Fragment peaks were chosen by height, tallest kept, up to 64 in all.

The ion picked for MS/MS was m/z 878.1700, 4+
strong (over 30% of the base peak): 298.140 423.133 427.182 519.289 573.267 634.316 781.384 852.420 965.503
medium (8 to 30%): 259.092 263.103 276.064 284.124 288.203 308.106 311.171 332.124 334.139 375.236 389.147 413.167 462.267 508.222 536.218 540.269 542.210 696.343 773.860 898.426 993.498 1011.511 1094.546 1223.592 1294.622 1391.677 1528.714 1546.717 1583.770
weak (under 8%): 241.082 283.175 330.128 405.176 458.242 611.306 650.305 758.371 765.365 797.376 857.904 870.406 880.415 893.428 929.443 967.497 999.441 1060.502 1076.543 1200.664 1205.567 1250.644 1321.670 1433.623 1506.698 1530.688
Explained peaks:
241.082	int(EE-H2O)
259.092	int(EE)
263.103	int(FD)
276.064	int(C[Carbamidomethyl]D)
284.124	int(DPA)
288.203	y2
298.140	int(PAE)
308.106	b2
311.171	int(PAAA)
330.128	int(AEE)
334.139	int(AFD)
375.236	y3
389.147	int(C[Carbamidomethyl]DL)
405.176	int(AAFD)
413.167	int(DPAE)
423.133	b3
427.182	int(PAEE)
458.242	int(PAAAF)
462.267	y4
508.222	a4
519.289	y5
536.218	b4
540.269	int(PAEEL)
573.267	int(PAAAFD)
611.306	int(PAEELA)
634.316	y6
650.305	int(PGVMQH)
696.343	y13^2+
773.860	b13^2+
781.384	y7
852.420	y8
857.904	b15^2+
893.428	b16^2+
898.426	y17^2+
965.503	y9
1076.543	y10-H2O
1094.546	y10
1205.567	y11-H2O
1223.592	y11
1294.622	y12
1391.677	y13
1433.623	b12
1506.698	y14
1528.714	b13-H2O
1546.717	b13
Candidate: FC[Carbamidomethyl]DLPGVMQHFTIPAAAFDPAEELAFDGSSIR
Confidence: high, 99%
Not ruled out: none
Modified residues: carbamidomethylation on C2
Error: +2.2 ppm
Explained intensity: 86%
Backbone bonds with an ion: 20 of 31
Precursor neutral mass: 3508.651 Da

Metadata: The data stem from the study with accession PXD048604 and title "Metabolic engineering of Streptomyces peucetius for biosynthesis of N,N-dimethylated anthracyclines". Sample source (organism): Streptomyces peucetius subsp. caesius. Peptides were produced with trypsin as the protease. Acquisition details: instrument Q Exactive HF, fragmentation HCD.